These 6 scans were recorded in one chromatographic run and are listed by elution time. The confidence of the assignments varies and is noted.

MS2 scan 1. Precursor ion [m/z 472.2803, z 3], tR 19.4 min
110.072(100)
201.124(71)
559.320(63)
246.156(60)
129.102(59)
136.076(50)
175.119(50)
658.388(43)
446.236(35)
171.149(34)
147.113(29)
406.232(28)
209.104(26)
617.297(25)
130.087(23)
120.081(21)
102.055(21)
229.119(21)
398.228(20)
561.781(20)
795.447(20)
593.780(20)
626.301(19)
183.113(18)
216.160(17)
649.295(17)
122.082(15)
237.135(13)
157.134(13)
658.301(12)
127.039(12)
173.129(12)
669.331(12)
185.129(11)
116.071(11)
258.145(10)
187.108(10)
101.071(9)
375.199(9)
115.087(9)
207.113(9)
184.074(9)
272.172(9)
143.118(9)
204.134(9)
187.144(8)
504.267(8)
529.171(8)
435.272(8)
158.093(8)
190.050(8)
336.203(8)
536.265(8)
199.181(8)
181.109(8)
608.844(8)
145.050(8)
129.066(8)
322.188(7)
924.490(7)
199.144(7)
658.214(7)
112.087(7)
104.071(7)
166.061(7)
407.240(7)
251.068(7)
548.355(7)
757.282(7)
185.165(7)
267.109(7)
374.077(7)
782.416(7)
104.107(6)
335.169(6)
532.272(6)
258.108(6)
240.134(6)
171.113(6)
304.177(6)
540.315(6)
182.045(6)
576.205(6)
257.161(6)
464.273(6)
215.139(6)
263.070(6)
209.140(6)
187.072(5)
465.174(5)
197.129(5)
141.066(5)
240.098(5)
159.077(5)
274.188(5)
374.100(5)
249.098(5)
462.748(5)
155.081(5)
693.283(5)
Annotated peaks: {"y1 +K": 147.113, "y4 +Q[Deamidated]QQ": 532.272, "y5 +H": 669.331, "y5++": 335.169, "y6 +L": 782.416, "y9++ +AII": 540.315, "y10++ +H": 608.844, "y10+++": 406.232, "b2 +VV": 199.144, "b3 +H": 336.203, "b4 +A": 407.240, "y1-H2O": 129.102, "y1-NH3": 130.087, "y2-H2O": 257.161, "y2-NH3": 258.145, "a2": 171.149, "internal-HAI": 322.188, "internal-HAII": 435.272, "imm(Q)": 101.071, "imm(H)": 110.072}
Putative IDs:
- VVHAIILHQ[Deamidated]QQK: 55%
- VVHAIILHQQ[Deamidated]QK: 35%
- VVHAIILHQQQ[Deamidated]K: 5%

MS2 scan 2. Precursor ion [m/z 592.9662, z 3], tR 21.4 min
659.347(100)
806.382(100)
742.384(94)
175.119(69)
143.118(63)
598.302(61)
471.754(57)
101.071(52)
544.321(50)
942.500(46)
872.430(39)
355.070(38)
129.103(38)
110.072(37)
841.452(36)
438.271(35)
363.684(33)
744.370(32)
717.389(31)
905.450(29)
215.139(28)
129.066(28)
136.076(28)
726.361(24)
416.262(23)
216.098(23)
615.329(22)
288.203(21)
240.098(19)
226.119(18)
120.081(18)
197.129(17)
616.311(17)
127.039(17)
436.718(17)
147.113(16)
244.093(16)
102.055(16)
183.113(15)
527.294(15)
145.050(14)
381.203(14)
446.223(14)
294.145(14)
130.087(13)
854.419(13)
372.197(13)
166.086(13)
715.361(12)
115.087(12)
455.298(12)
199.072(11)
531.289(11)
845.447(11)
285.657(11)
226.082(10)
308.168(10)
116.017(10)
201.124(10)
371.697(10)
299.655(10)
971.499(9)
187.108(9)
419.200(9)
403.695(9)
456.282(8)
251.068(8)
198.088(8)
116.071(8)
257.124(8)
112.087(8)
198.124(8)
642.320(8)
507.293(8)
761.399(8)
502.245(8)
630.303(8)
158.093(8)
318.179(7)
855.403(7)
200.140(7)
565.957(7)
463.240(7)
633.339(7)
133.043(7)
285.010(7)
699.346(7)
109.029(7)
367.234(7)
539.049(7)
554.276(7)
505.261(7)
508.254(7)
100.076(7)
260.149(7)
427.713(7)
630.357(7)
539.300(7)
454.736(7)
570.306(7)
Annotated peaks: {"y1 +R": 175.119, "y2 +L": 288.203, "y3 +Q": 416.262, "y4 +Q": 544.321, "y5 +D": 659.347, "y6 +M[Oxidation]": 806.382, "y6++": 403.695, "y7 +V": 905.450, "b4": 456.282, "b5 +C[Carbamidomethyl]": 616.311, "b6 +Q": 744.370, "b7 +Q": 872.430, "b7++": 436.718, "b8 +V": 971.499, "y1-NH3": 158.093, "y4-NH3": 527.294, "y5-NH3": 642.320, "y6-CH4SO": 742.384, "y6-CH4SO++": 371.697, "y7-CH4SO": 841.452, "y8-H2O++": 508.254, "b3-H2O": 367.234, "b4-H2O": 438.271, "b5-H2O": 598.302, "b5-H2O++": 299.655, "b6-H2O": 726.361, "b6-H2O++": 363.684, "b7-H2O": 854.419, "b7-NH3": 855.403, "b7-H2O++": 427.713, "a1": 102.055, "a2": 215.139, "internal-DQ-CO": 216.098, "internal-DQ": 244.093, "internal-QQ": 257.124, "internal-K[Methyl]AC[Carbamidomethyl]Q": 502.245, "imm(Q)": 101.071, "imm(R-NH3)": 112.087, "imm(C(cam))": 133.043}
Putative IDs:
- ELK[Methyl]AC[Carbamidomethyl]QQVM[Oxidation]DQQLR: 80%
- E[Methyl]LKAC[Carbamidomethyl]QQVM[Oxidation]DQQLR: 10%

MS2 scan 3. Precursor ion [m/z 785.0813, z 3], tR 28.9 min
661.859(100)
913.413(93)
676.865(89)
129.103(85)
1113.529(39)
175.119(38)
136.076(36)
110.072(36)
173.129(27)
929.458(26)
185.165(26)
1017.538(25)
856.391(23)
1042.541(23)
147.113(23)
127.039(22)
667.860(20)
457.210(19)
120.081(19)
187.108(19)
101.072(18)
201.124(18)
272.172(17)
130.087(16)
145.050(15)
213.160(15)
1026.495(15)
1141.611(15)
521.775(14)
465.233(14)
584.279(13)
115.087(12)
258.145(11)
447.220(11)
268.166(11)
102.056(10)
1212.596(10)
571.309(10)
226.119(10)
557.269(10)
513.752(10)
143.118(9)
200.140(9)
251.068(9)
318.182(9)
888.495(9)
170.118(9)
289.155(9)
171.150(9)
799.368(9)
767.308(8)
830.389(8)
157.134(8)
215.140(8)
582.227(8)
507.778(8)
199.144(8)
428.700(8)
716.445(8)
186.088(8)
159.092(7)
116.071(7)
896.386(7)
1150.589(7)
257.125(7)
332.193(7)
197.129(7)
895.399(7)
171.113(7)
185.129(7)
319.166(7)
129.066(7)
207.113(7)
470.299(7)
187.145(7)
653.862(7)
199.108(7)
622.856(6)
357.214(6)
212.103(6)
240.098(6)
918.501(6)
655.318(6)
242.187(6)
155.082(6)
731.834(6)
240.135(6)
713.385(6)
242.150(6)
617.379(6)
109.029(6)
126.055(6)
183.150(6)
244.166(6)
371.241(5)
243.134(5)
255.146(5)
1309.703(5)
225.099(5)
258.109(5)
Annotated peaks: {"y1 +K": 147.113, "y3 +NA": 332.193, "y4 +D": 447.220, "y5 +H": 584.279, "y6 +A": 655.318, "y8 +GS": 799.368, "y9 +G": 856.391, "y9++": 428.700, "y10 +G": 913.413, "y10++": 457.210, "y11 +I": 1026.495, "y11++": 513.752, "y12 +S": 1113.529, "y12++": 557.269, "y13 +V": 1212.596, "b2 +VL": 213.160, "b4 +KE": 470.299, "b6 +QN[Deamidated]": 713.385, "b8 +SE": 929.458, "b8++": 465.233, "b9 +I": 1042.541, "b9++": 521.775, "b10 +V": 1141.611, "b10++": 571.309, "y1-H2O": 129.103, "y1-NH3": 130.087, "y2-H2O": 200.140, "y2-NH3": 201.124, "y10-H2O": 895.399, "y10-NH3": 896.386, "b12-H2O": 1309.703, "a2": 185.165, "internal-SIG-H2O": 240.135, "internal-SIG": 258.145, "internal-VSIG": 357.214, "imm(Q)": 101.072, "imm(E)": 102.056, "imm(H)": 110.072}
Putative IDs:
- VLKEQN[Deamidated]SEIVVSIGGGSAHDNAK: 55%
- VLKEQ[Deamidated]NSEIVVSIGGGSAHDNAK: 30%
Species: Saccharomyces cerevisiae

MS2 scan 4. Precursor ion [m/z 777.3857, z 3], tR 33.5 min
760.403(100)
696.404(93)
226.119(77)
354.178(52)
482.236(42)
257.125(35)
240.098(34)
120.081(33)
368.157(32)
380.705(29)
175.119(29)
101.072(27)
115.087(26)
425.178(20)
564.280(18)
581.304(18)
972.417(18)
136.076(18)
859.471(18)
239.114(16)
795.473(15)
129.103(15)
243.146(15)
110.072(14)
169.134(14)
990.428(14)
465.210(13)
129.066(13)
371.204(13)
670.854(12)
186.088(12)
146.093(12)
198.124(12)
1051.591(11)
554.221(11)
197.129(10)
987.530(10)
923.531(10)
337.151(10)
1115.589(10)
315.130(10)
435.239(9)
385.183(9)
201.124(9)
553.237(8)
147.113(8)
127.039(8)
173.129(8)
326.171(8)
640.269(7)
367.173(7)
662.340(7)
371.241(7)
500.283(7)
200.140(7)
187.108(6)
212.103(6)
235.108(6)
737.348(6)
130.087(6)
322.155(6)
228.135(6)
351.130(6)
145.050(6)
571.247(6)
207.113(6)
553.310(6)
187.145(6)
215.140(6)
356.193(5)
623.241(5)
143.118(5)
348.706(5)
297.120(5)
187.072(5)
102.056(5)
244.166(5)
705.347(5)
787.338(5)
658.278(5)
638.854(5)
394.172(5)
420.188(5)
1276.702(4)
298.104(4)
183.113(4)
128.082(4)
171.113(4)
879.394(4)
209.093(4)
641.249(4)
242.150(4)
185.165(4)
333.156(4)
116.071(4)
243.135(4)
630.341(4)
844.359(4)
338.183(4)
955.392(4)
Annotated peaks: {"y1 +R": 175.119, "y2 +M[Oxidation]": 322.155, "y3 +I": 435.239, "y4 +E": 564.280, "y6 +PV": 760.403, "y6++": 380.705, "y7 +V": 859.471, "y8 +Q": 987.530, "y9 +Q": 1115.589, "y11++ +PQ": 670.854, "b2 +QQ": 257.125, "b3 +Q": 385.183, "b5 +GQ[Deamidated]": 571.247, "b6 +S": 658.278, "b9 +FGQ": 990.428, "y3-CH4SO": 371.241, "y4-CH4SO": 500.283, "y6-CH4SO": 696.404, "y6-CH4SO++": 348.706, "y7-CH4SO": 795.473, "y8-CH4SO": 923.531, "y9-CH4SO": 1051.591, "y11-CH4SO": 1276.702, "y11-CH4SO++": 638.854, "y11-NH3++": 662.340, "b2-H2O": 239.114, "b2-NH3": 240.098, "b3-H2O": 367.173, "b3-NH3": 368.157, "b4-NH3": 425.178, "b5-H2O": 553.237, "b5-NH3": 554.221, "b6-H2O": 640.269, "b6-NH3": 641.249, "b7-H2O": 787.338, "b8-H2O": 844.359, "b9-H2O": 972.417, "a1": 101.072, "internal-VP-CO": 169.134, "internal-QG": 186.088, "internal-GQ[Deamidated]": 187.072, "internal-VP": 197.129, "internal-QP-CO": 198.124, "internal-QV-CO": 200.140, "internal-SF-CO": 207.113, "internal-EI-CO": 215.140, "internal-QP": 226.119, "internal-QV": 228.135, "internal-SF": 235.108, "internal-EI": 243.135, "internal-QGQ[Deamidated]": 315.130, "internal-PVE": 326.171, "internal-FGQ": 333.156, "internal-QPQ": 354.178, "internal-QQV": 356.193, "internal-SFGQ": 420.188, "internal-QPQQ": 482.236, "internal-PQQQV": 581.304, "imm(E)": 102.056, "imm(F)": 120.081}
Putative IDs:
- QQQGQ[Deamidated]SFGQPQQQVPVEIM[Oxidation]R: 98%
Calculated monoisotopic mass: 2329.1121 Da
Precursor mass error: +9.9 ppm
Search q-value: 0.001

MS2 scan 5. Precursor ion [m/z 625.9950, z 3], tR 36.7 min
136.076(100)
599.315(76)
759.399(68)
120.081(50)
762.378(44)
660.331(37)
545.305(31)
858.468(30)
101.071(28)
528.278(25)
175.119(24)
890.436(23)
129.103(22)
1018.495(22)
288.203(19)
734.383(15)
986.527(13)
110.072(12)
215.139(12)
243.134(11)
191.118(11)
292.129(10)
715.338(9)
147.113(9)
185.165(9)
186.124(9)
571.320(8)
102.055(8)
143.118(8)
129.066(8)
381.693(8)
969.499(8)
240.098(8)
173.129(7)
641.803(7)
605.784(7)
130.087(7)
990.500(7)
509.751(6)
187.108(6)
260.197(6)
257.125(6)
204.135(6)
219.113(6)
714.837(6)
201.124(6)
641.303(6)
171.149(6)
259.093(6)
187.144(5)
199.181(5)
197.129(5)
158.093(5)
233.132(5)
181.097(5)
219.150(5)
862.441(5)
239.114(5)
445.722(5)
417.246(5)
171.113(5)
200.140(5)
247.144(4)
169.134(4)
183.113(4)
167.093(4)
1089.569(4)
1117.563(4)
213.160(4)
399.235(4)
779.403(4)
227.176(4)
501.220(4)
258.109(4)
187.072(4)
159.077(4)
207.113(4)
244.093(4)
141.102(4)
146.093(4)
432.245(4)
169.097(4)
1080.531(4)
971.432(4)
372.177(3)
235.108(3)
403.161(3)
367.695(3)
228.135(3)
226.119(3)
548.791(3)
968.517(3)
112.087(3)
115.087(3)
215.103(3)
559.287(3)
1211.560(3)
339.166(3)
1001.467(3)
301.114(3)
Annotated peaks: {"y1 +R": 175.119, "y2 +L": 288.203, "y3 +Q[Deamidated]": 417.246, "y4 +Q": 545.305, "y5 +D": 660.331, "y6 +V": 759.399, "y7 +V": 858.468, "y8 +Q": 986.527, "b3 +REL": 399.235, "b4 +E": 528.278, "b5 +A": 599.315, "b6 +Y": 762.378, "b6++": 381.693, "b7 +Q": 890.436, "b7++": 445.722, "b8 +Q": 1018.495, "b8++": 509.751, "b9 +V": 1117.563, "b9++": 559.287, "y1-NH3": 158.093, "y8-H2O": 968.517, "y8-NH3": 969.499, "y9-H2O++": 548.791, "b3-H2O++": 191.118, "b8-NH3": 1001.467, "a5": 571.320, "a6": 734.383, "a7": 862.441, "a8": 990.500, "a9": 1089.569, "internal-VD-CO": 187.108, "internal-QV-CO": 200.140, "internal-AY-CO": 207.113, "internal-VD": 215.103, "internal-EL-CO": 215.139, "internal-QV": 228.135, "internal-AY": 235.108, "internal-EL": 243.134, "internal-DQ": 244.093, "internal-QQ": 257.125, "internal-QQ[Deamidated]": 258.109, "internal-YQ": 292.129, "internal-ELE": 372.177, "imm(Q)": 101.071, "imm(E)": 102.055, "imm(R-NH3)": 112.087, "imm(Y)": 136.076}
Putative IDs:
- RELEAYQQVVDQQ[Deamidated]LR: 95%
Calculated monoisotopic mass: 1874.9486 Da
Precursor mass error: +7.7 ppm
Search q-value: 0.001

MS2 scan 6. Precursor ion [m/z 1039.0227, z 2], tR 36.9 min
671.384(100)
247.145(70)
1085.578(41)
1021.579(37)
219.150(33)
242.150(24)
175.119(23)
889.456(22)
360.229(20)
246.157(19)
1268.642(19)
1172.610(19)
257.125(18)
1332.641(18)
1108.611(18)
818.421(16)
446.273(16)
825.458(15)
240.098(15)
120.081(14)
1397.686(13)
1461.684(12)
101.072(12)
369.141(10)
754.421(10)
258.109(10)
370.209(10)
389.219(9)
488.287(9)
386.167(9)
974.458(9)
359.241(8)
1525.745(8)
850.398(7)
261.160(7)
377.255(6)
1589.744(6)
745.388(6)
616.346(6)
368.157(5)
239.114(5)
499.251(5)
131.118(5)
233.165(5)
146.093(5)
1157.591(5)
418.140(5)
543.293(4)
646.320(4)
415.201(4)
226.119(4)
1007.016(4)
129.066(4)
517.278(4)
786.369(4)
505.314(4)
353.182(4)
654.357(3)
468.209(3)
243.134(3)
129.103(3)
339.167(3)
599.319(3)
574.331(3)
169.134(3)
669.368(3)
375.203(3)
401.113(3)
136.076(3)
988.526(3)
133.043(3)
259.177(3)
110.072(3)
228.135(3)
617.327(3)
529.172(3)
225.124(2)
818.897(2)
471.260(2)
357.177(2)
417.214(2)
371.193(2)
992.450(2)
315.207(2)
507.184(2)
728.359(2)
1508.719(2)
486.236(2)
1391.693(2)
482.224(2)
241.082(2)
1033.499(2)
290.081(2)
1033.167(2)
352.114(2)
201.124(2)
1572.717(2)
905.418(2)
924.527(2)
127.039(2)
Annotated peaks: {"y1 +R": 175.119, "y2 +A": 246.157, "y3 +L": 359.241, "y4 +S": 446.273, "y5 +Q": 574.331, "y6 +P": 671.384, "y7 +M[Oxidation]": 818.421, "y8 +A": 889.456, "y9 +V": 988.526, "y10 +P": 1085.578, "y10++": 543.293, "y11 +S": 1172.610, "y12 +C[Carbamidomethyl]": 1332.641, "y13 +Q[Deamidated]": 1461.684, "y14 +Q": 1589.744, "b2 +VF": 247.145, "b3 +L": 360.229, "b4 +Q": 488.287, "b5 +Q": 616.346, "b6 +Q[Deamidated]": 745.388, "b7 +C[Carbamidomethyl]": 905.418, "b8 +S": 992.450, "y6-NH3": 654.357, "y7-CH4SO": 754.421, "y8-CH4SO": 825.458, "y9-CH4SO": 924.527, "y10-CH4SO": 1021.579, "y11-CH4SO": 1108.611, "y12-CH4SO": 1268.642, "y13-CH4SO": 1397.686, "y14-CH4SO": 1525.745, "y14-NH3": 1572.717, "y14-H2O++": 786.369, "y15-H2O++": 850.398, "b4-NH3": 471.260, "b5-NH3": 599.319, "b6-NH3": 728.359, "a2": 219.150, "parent-CH4SO++": 1007.016, "internal-SL": 201.124, "internal-PQ": 226.119, "internal-FL-CO": 233.165, "internal-LQ": 242.150, "internal-QQ": 257.125, "internal-QQ[Deamidated]": 258.109, "internal-FL": 261.160, "internal-Q[Deamidated]C[Carbamidomethyl]": 290.081, "internal-LQQ": 370.209, "internal-QQQ[Deamidated]": 386.167, "internal-FLQ": 389.219, "internal-PVAM[Oxidation]": 415.201, "internal-QQ[Deamidated]C[Carbamidomethyl]": 418.140, "internal-LQQQ[Deamidated]": 499.251, "internal-FLQQ": 517.278, "imm(Q)": 101.072, "imm(F)": 120.081, "imm(C(cam))": 133.043}
Putative IDs:
- VFLQQQ[Deamidated]C[Carbamidomethyl]SPVAM[Oxidation]PQSLAR: 99%
Calculated monoisotopic mass: 2076.0132 Da
Precursor mass error: +8.5 ppm
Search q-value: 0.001

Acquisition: Palaeoproteomic analysis of the ground layer of canvas paintings from the Danish Golden Age, to identify the protein-based materials used. Samples from ten paintings were digested and measured by LC-MS/MS alongside laboratory blanks, and the data were also processed with a metabolomics workflow. Canvas samples extracted in GuHCl/TCEP/CAA/Tris at 80°C, LysC then trypsin digestion, C18 stage-tip cleanup; nanoLC C18 77 min gradient, DDA on Q Exactive HF (pilot top12, main top10) or Q Exactive HF-X. Recorded for this sample: material: painting ground layer (canvas). The proteins were cleaved with trypsin. Which instrument and fragmentation? Q Exactive HF and HCD.